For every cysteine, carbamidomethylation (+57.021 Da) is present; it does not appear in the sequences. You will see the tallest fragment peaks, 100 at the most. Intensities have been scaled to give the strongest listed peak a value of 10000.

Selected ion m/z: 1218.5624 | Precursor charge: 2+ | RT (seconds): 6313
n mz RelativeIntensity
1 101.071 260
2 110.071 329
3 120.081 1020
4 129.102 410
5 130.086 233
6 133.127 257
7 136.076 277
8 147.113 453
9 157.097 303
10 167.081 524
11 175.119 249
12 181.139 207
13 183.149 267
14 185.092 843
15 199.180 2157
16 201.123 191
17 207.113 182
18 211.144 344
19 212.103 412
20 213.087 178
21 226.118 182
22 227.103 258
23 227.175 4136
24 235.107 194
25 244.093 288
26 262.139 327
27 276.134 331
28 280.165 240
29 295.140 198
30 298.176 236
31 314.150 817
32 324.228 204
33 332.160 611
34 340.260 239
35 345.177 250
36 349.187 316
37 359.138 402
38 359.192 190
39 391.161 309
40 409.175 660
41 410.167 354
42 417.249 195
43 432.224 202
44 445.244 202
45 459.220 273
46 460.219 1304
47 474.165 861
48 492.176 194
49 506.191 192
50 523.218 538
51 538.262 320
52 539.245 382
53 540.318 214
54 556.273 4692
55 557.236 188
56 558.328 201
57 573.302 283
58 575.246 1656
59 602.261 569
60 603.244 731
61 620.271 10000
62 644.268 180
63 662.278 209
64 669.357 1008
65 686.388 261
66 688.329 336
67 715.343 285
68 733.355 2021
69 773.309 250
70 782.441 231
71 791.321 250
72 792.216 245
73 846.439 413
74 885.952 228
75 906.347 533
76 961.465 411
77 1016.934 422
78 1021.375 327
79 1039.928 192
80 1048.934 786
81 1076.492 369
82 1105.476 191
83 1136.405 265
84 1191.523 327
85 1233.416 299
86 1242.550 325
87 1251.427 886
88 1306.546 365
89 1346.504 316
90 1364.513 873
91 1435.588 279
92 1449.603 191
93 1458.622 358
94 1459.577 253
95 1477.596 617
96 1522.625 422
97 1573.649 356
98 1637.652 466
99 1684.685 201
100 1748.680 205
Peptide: ILLPSFQDSEDDDDILPNM(ox)DK [very strong, 99%]
Modified residues: oxidation on M19 | Chemical formula: C104H162N24O41S | Explained intensity: 80% | Bonds covered: 16 of 20 | Protein match: Mis18-binding protein 1 (MIS18BP1, Q6P0N0) | Organism: Homo sapiens | Order taken from the database: P4-Q7
Interpreted peaks:
  147.113 y1
  262.139 y2
  409.175 y3
  523.218 y4
  620.271 y5
  733.355 y6
  846.439 y7
  961.465 y8
  1076.492 y9
  1191.523 y10
  1306.546 y11
  1435.588 y12
  1522.625 y13
  1637.652 y14
  1048.934 y18(2+)
  1105.476 y19(2+)
  227.175 b2
  340.260 b3
  129.102 y1-18
  130.086 y1-17
  345.177 y3-64
  391.161 y3-18
  459.220 y4-64
  506.191 y4-17
  556.273 y5-64
  602.261 y5-18
  603.244 y5-17
  669.357 y6-64
  715.343 y6-18
  1242.550 y11-64
  1748.680 y15-17
  1016.934 y18-64(2+)
  1039.928 y18-18(2+)
  782.441 b7-17
  1458.622 b13-17
  1573.649 b14-17
  199.180 a2
  157.097 internal PS-28
  167.081 internal PS-18
  183.149 internal LP-28
  185.092 internal PS
  207.113 internal SF-28
  211.144 internal LP
  212.103 internal PN
  235.107 internal SF
  244.093 internal QD
  276.134 internal FQ
  280.165 internal LPS-18
  298.176 internal LPS
  314.150 internal PSF-18
  324.228 internal LLP
  332.160 internal PSF
  359.138 internal PNM(ox)
  445.244 internal LPSF
  460.219 internal PSFQ
  474.165 internal PNM(ox)D
  575.246 internal PSFQD
  662.278 internal PSFQDS
  101.071 imm Q
  120.081 imm F

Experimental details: Species of origin: Homo sapiens. The sample: material: T lymphocyte nuclei; extract: TiO2 phosphopeptide enrichment; silac mix: resting vs IL-2 stimulated 5 min. Digestion of the proteins employed trypsin. Acquired with HCD fragmentation.